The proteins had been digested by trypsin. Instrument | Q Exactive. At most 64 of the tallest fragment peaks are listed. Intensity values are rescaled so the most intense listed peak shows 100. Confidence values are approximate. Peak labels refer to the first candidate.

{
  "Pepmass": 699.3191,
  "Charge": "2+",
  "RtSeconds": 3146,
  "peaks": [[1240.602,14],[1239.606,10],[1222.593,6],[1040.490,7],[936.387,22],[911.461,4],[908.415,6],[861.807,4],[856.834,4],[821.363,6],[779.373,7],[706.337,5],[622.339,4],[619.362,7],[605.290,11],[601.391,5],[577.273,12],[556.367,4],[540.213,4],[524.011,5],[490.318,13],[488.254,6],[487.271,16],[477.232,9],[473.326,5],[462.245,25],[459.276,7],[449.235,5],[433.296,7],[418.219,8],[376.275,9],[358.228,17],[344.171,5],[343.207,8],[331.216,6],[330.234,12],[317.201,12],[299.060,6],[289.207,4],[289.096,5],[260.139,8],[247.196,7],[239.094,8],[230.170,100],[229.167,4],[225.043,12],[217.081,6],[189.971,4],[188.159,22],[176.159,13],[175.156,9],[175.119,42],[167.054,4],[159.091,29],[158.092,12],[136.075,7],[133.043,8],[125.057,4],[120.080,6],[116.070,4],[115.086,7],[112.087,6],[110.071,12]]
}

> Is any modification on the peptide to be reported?
Affirmative: a TMT 6/10/11-plex tag on the N-terminus and carbamidomethylation on C2.

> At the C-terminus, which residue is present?
R, arginine.

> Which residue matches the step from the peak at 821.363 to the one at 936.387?
A difference of 115.024 is observed; it matches aspartate (D), residue mass 115.027.

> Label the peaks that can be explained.
112.087: R-NH3 immonium
133.043: C(cam) immonium
158.092: y1-NH3
159.091: W immonium
175.119: y1
230.170: cleaved tag
289.207: a1
317.201: b1
344.171: y2-NH3
449.235: a2
462.245: y3
477.232: b2
577.273: y4
605.290: b3
706.337: b4
821.363: b5
936.387: b6

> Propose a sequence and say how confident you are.
[TMT6plex]-SC[Carbamidomethyl]QTDDTWR [almost certain]

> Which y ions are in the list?
y1, y3 and y4.

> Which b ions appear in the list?
b1, b2, b3, b4, b5 and b6.

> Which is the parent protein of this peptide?
Zinc finger MYM-type protein 2 (ZMYM2, Q9UBW7), residues 871 to 879.